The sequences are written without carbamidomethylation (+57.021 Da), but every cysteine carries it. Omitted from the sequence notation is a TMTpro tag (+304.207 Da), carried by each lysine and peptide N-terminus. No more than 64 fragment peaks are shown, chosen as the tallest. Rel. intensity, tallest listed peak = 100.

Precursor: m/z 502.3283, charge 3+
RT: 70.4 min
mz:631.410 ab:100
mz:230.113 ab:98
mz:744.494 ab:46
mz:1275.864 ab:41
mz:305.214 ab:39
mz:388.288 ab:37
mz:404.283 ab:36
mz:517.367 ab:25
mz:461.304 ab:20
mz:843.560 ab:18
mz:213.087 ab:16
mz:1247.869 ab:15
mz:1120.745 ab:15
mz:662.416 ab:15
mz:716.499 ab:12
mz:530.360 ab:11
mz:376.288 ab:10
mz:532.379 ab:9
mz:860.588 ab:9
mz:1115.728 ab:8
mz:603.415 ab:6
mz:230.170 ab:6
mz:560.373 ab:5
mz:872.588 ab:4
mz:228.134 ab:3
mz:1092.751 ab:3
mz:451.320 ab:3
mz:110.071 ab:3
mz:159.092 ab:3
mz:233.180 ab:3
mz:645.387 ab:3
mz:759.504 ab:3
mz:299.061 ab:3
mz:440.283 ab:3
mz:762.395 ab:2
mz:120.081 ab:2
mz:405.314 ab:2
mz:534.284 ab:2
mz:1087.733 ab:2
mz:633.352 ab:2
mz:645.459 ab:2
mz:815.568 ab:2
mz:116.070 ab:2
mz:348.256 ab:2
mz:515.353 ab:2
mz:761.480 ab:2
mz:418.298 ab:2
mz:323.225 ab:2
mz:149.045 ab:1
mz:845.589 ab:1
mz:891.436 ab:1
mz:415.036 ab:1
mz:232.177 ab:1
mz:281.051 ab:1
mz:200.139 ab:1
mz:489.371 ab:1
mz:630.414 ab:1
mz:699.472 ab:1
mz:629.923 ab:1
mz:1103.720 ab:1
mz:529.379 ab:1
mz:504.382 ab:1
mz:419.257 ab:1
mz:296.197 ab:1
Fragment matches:
* 230.113 = y(2) +PN
* 662.416 = y(3) +K
* 761.480 = y(4) +V
* 404.283 = b(1) +V
* 517.367 = b(2) +L
* 631.410 = b(3) +N
* 744.494 = b(4) +I
* 843.560 = b(5) +V
* 1275.864 = b(6) +K
* 213.087 = y(2)-NH3
* 645.387 = y(3)-NH3
* 629.923 = b(6)-NH3^2+
* 376.288 = a(1)
* 489.371 = a(2)
* 603.415 = a(3)
* 716.499 = a(4)
* 815.568 = a(5)
* 1247.869 = a(6)
* 200.139 = int. LN-CO
* 228.134 = int. LN
* 440.283 = int. LNIV
* 504.382 = int. VK-CO
* 530.360 = int. KP
* 532.379 = int. VK
* 645.459 = int. IVK
* 759.504 = int. NIVK
* 305.214 = cleaved tag
ID: VLNIVKPN
P(correct): 0.99
Chemical formula: C57[13C]14H123N13[15N]4O17 | Monoisotopic mass: 1503.9634 Da | Precursor mass error: -0.2 ppm | Explained intensity: 77% | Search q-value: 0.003 | Protein: Phosphatidate cytidylyltransferase, mitochondrial (Tamm41, D3ZKT0) | Location: 201-208 | Cleavage: one end was not made by the enzyme | Residues whose order the peaks leave open: P7-N8

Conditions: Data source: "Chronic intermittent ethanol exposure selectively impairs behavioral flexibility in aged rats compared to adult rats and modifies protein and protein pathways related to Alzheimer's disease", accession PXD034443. organism=Rattus norvegicus. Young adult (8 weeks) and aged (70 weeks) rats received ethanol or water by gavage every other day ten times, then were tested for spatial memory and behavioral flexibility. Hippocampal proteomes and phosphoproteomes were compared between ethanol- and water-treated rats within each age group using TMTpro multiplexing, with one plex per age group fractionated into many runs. Sample details: material: hippocampus; time: young adult (8 weeks old at start); tmt mix: ethanol gavage and water gavage rats; fraction: 23. Proteolysis: trypsin. The peptides were measured on Q Exactive HF.